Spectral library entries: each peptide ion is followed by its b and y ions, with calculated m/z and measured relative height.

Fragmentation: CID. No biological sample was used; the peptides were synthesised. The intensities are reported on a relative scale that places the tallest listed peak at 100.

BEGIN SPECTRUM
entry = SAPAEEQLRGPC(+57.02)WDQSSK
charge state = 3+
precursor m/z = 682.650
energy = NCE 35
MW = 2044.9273
m/z,relative abundance [%],assignment
795.870,16.7,y13^2+
860.391,16.7,y14^2+
895.910,16.7,y15^2+
944.436,100.0,y16^2+
END SPECTRUM

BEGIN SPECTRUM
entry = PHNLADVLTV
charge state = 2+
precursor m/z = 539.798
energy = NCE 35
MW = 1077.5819
m/z,relative abundance [%],assignment
219.134,28.0,y2
235.119,2.0,b2
332.218,8.0,y3
374.193,4.0,b7^2+
430.735,17.0,b8^2+
431.286,13.0,y4
462.246,4.0,b4
481.259,100.0,b9^2+
533.283,3.0,b5
617.350,2.0,y6
648.310,16.0,b6
730.435,2.0,y7
747.378,30.0,b7
844.477,2.0,y8
860.462,58.0,b8
961.510,5.0,b9
END SPECTRUM

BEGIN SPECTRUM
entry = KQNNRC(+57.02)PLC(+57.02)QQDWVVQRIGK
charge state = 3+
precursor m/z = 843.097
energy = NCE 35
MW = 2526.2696
m/z,relative abundance [%],assignment
317.218,1.6,y3
371.204,3.1,b3
473.319,14.1,y4
485.247,1.6,b4
493.301,9.4,y8^2+
506.261,3.1,b8^2+
586.277,7.8,b9^2+
601.378,18.7,y5
641.348,10.9,b5
650.306,10.9,b10^2+
700.446,53.1,y6
714.335,23.4,b11^2+
758.888,9.4,y12^2+
771.849,100.0,b12^2+
799.515,37.5,y7
815.430,3.1,y13^2+
863.956,7.8,y14^2+
864.888,14.1,b13^2+
898.431,3.1,b7
914.422,29.7,b14^2+
943.972,7.8,y15^2+
963.957,18.7,b15^2+
985.594,71.9,y8
1011.515,12.5,b8
1022.022,6.2,y16^2+
1027.986,6.2,b16^2+
1079.044,6.2,y17^2+
1100.621,26.6,y9
1106.036,17.2,b17^2+
1136.065,39.1,y18^2+
1162.579,12.5,b18^2+
1171.546,4.7,b9
1191.089,20.3,b19^2+
1200.095,29.7,y19^2+
1228.680,9.4,y10
1299.604,3.1,b10
1356.738,4.7,y11
1516.769,3.1,y12
1542.690,4.7,b12
END SPECTRUM

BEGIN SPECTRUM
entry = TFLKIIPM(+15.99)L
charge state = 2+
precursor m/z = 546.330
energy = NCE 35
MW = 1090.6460
m/z,relative abundance [%],assignment
249.123,10.0,b2
279.137,2.0,y2
362.207,2.0,b3
376.190,100.0,y3
407.265,2.0,b7^2+
480.783,50.0,b8^2+
489.274,8.0,y4
490.302,4.0,b4
602.358,1.0,y5
603.386,9.0,b5
716.471,94.0,b6
730.453,5.0,y6
813.523,2.0,b7
843.537,16.0,y7
960.559,4.0,b8
END SPECTRUM

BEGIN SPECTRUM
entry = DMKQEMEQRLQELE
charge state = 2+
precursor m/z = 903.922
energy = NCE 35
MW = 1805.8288
m/z,relative abundance [%],assignment
375.170,2.0,b3
390.187,3.0,y3
458.248,1.0,y7^2+
503.228,8.0,b4
510.710,2.0,b8^2+
518.246,5.0,y4
588.290,2.0,y9^2+
631.330,5.0,y5
632.271,7.0,b5
645.302,5.0,b10^2+
709.332,27.0,b11^2+
716.840,11.0,y11^2+
763.311,11.0,b6
773.853,46.0,b12^2+
780.888,30.0,y12^2+
787.431,15.0,y6
830.395,100.0,b13^2+
846.408,62.0,y13^2+
892.354,10.0,b7
915.489,19.0,y7
1020.412,6.0,b8
1044.532,21.0,y8
1175.573,20.0,y9
1176.514,16.0,b9
1289.598,18.0,b10
1304.615,19.0,y10
1417.656,10.0,b11
1432.674,15.0,y11
1546.699,2.0,b12
END SPECTRUM

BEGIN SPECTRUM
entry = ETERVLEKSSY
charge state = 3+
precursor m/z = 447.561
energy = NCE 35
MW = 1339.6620
m/z,relative abundance [%],assignment
182.081,6.0,y1
307.145,2.0,y5^2+
356.145,51.0,y3
363.687,9.0,y6^2+
364.701,1.0,b6^2+
429.222,5.0,b7^2+
484.240,10.0,y4
491.272,4.0,y8^2+
555.793,3.0,y9^2+
613.283,100.0,y5
615.310,3.0,b5
726.367,9.0,y6
END SPECTRUM

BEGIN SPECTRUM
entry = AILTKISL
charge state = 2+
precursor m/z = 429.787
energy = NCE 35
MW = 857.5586
m/z,relative abundance [%],assignment
185.128,32.0,b2
219.134,3.0,y2
298.213,10.0,b3
337.726,11.0,y6^2+
394.268,2.0,y7^2+
399.260,4.0,b4
460.313,5.0,y4
527.355,1.0,b5
561.361,25.0,y5
640.439,4.0,b6
674.445,100.0,y6
727.471,4.0,b7
END SPECTRUM

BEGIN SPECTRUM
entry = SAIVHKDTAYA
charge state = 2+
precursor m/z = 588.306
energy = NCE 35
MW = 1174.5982
m/z,relative abundance [%],assignment
253.118,13.0,y2
254.648,16.0,b5^2+
272.160,7.0,b3
324.155,1.0,y3
371.229,8.0,b4
376.208,5.0,b7^2+
403.196,7.0,y7^2+
426.732,2.0,b8^2+
452.730,16.0,y8^2+
462.251,10.0,b9^2+
508.288,20.0,b5
509.272,17.0,y9^2+
540.230,3.0,y5
543.783,100.0,b10^2+
544.790,4.0,y10^2+
636.383,4.0,b6
668.325,19.0,y6
751.410,5.0,b7
805.384,44.0,y7
852.457,6.0,b8
904.452,16.0,y8
923.495,25.0,b9
1017.536,2.0,y9
END SPECTRUM

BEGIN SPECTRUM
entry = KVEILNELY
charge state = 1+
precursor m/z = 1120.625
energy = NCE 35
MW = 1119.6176
m/z,relative abundance [%],assignment
357.213,6.0,b3
424.208,2.0,y3
470.297,14.0,b4
538.251,3.0,y4
583.381,22.0,b5
651.335,2.0,y5
697.424,9.0,b6
764.419,3.0,y6
826.467,36.0,b7
893.461,4.0,y7
939.551,100.0,b8
END SPECTRUM

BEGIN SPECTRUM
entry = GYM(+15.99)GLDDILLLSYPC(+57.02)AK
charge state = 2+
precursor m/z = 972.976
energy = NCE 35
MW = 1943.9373
m/z,relative abundance [%],assignment
378.181,3.0,y3
475.233,63.0,y4
476.252,16.0,y8^2+
538.233,4.0,b5
638.297,56.0,y5
653.260,5.0,b6
725.329,100.0,y6
768.287,4.0,b7
838.413,62.0,y7
862.934,17.0,y15^2+
881.371,19.0,b8
944.465,1.0,y16^2+
951.497,43.0,y8
994.455,13.0,b9
1064.581,34.0,y9
1107.539,35.0,b10
1177.665,8.0,y10
1220.623,50.0,b11
1292.692,8.0,y11
1307.655,28.0,b12
1407.719,14.0,y12
1470.719,12.0,b13
1520.803,1.0,y13
1577.824,6.0,y14
1798.839,2.0,b16
END SPECTRUM

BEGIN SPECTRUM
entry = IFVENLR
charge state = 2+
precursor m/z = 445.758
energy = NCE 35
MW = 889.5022
m/z,relative abundance [%],assignment
261.160,39.0,b2
315.682,3.0,y5^2+
360.228,6.0,b3
389.216,4.0,y6^2+
402.246,5.0,y3
489.271,2.0,b4
531.289,21.0,y4
630.357,100.0,y5
777.425,9.0,y6
END SPECTRUM

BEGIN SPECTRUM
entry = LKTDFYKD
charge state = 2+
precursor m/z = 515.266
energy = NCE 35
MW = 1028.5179
m/z,relative abundance [%],assignment
242.186,23.0,b2
262.140,6.0,y2
343.234,5.0,b3
384.700,1.0,b6^2+
425.203,7.0,y3
448.747,12.0,b7^2+
458.261,27.0,b4
458.724,37.0,y7^2+
572.271,20.0,y4
605.329,5.0,b5
687.298,13.0,y5
768.393,31.0,b6
788.346,100.0,y6
896.488,7.0,b7
916.441,4.0,y7
END SPECTRUM

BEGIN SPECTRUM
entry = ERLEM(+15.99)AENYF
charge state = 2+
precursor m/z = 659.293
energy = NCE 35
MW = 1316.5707
m/z,relative abundance [%],assignment
329.150,8.0,y2
443.193,5.0,y3
495.221,6.0,b8^2+
528.278,3.0,b4
572.235,2.0,y4
576.753,100.0,b9^2+
643.272,2.0,y5
675.313,4.0,b5
746.350,4.0,b6
790.308,2.0,y6
875.393,11.0,b7
989.436,14.0,b8
1032.434,1.0,y8
1152.499,5.0,b9
END SPECTRUM